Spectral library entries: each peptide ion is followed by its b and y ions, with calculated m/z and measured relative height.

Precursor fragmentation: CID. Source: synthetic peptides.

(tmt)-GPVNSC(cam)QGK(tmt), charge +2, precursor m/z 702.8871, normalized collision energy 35
    287.192 100 (b1)
    361.197 30 (y4++)
    376.276 110 (y1)
    384.244 60 (b2)
    404.713 20 (y5++)
    433.297 180 (y2)
    461.734 10 (y6++)
    483.313 90 (b3)
    511.269 50 (y7++)
    559.795 200 (y8++)
    561.356 120 (y3)
    597.356 80 (b4)
    684.388 999 (b5)
    721.386 60 (y4)
    808.418 150 (y5)
    844.418 50 (b6)
    922.461 120 (y6)
    972.477 120 (b7)
    1021.530 30 (y7)
    1029.499 80 (b8)
    1118.583 180 (y8)

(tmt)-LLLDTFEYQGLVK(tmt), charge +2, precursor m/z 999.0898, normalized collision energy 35
    343.254 170 (b1)
    376.276 340 (y1)
    456.338 270 (b2)
    475.344 200 (y2)
    569.422 210 (b3)
    588.428 60 (y3)
    645.450 310 (y4)
    657.369 30 (y9++)
    684.449 999 (b4)
    771.424 80 (y11++)
    773.508 170 (y5)
    785.497 160 (b5)
    932.565 180 (b6)
    936.572 400 (y6)
    1061.608 450 (b7)
    1065.614 220 (y7)
    1212.683 210 (y8)
    1224.671 260 (b8)
    1313.730 889 (y9)
    1352.730 240 (b9)
    1409.751 110 (b10)
    1428.757 350 (y10)
    1522.835 210 (b11)
    1541.841 260 (y11)
    1621.904 290 (b12)
    1654.925 220 (y12)

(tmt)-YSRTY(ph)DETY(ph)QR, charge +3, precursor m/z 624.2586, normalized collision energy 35
    175.119 10 (y1)
    273.607 80 (y3++)
    303.178 80 (y2)
    318.687 140 (b3++)
    369.211 70 (b4++)
    393.234 50 (b1)
    446.166 10 (y6++)
    480.266 50 (b2)
    490.726 150 (b5++)
    546.207 120 (y3)
    548.239 999 (b6++)
    567.681 30 (y7++)
    612.760 779 (b7++)
    618.205 340 (y8++)
    636.367 20 (b3)
    647.255 210 (y4)
    663.284 90 (b8++)
    696.255 60 (y9++)
    737.414 10 (b4)
    739.771 30 (y10++)
    776.297 290 (y5)
    784.799 110 (b9++)
    848.828 230 (b10++)
    891.324 90 (y6)
    1095.471 20 (b6)
    1134.354 10 (y7)
    1235.402 30 (y8)

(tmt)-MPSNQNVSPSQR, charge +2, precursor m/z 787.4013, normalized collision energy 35
    361.211 360 (b1)
    458.263 20 (b2)
    487.262 450 (y4)
    545.295 20 (b3)
    574.294 170 (y5)
    607.300 90 (y11++)
    659.338 40 (b4)
    673.363 60 (y6)
    901.440 90 (b6)
    915.464 40 (y8)
    1000.508 150 (b7)
    1029.507 30 (y9)
    1087.540 200 (b8)
    1116.539 30 (y10)
    1184.593 10 (b9)
    1213.592 999 (y11)
    1271.625 10 (b10)
    1399.684 60 (b11)

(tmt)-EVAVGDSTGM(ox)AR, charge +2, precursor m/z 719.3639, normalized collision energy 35
    359.213 190 (b1)
    450.213 20 (y4)
    458.281 180 (b2)
    529.318 200 (b3)
    551.261 20 (y5)
    628.387 250 (b4)
    638.293 739 (y6)
    685.408 50 (b5)
    753.320 30 (y7)
    800.435 999 (b6)
    810.341 140 (y8)
    887.467 40 (b7)
    909.409 80 (y9)
    980.447 120 (y10)
    988.515 30 (b8)
    1045.536 20 (b9)
    1079.515 110 (y11)
    1192.572 20 (b10)
    1263.609 40 (b11)

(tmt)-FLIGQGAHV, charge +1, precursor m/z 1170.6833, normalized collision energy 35
    377.239 70 (b1)
    490.323 160 (b2)
    568.284 150 (y6)
    603.407 260 (b3)
    660.428 120 (b4)
    681.368 120 (y7)
    788.487 380 (b5)
    794.452 170 (y8)
    845.508 390 (b6)
    916.545 969 (b7)
    1053.604 999 (b8)

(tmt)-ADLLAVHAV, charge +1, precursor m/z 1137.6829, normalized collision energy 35
    416.234 100 (b2)
    529.318 100 (b3)
    642.402 240 (b4)
    713.440 649 (b5)
    722.456 50 (y7)
    812.508 999 (b6)
    837.483 20 (y8)
    949.567 579 (b7)
    1020.604 599 (b8)